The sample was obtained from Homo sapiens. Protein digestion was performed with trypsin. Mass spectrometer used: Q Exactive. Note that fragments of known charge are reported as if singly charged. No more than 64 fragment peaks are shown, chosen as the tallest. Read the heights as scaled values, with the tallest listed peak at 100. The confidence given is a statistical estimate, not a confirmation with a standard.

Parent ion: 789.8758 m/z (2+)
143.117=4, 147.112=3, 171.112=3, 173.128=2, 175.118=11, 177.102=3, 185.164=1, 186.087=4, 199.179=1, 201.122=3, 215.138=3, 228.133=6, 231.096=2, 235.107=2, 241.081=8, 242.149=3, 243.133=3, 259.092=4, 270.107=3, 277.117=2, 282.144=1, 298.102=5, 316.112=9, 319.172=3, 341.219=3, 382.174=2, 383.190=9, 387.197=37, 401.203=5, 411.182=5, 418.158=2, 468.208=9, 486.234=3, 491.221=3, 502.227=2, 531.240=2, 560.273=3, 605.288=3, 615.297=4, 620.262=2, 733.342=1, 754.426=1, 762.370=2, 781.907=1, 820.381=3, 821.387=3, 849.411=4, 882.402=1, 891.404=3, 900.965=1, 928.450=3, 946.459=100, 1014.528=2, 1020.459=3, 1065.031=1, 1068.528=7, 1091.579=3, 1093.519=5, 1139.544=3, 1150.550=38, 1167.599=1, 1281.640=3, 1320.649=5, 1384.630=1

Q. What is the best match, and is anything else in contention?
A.
* EEGLGFPSFLDPDR | 99%

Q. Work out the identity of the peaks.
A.
143.117 int(GL-CO)
171.112 int(GL)
175.118 y1
228.133 int(GLG)
231.096 a2
235.107 int(SF)
241.081 b2-H2O
259.092 b2
298.102 b3-H2O
316.112 b3
387.197 y3
411.182 b4-H2O
468.208 b5-H2O
502.227 y4
560.273 int(PSFLD)
615.297 y5
762.370 y6
849.411 y7
928.450 y8-H2O
946.459 y8
1093.519 y9
1150.550 y10
1320.649 y12

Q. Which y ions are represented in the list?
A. y1, y3, y4, y5, y6, y7, y8, y9, y10 and y12.

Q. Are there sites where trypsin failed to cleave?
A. It has none.

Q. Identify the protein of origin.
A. Protein FAM83H (FAM83H, Q6ZRV2), residues 335 to 348.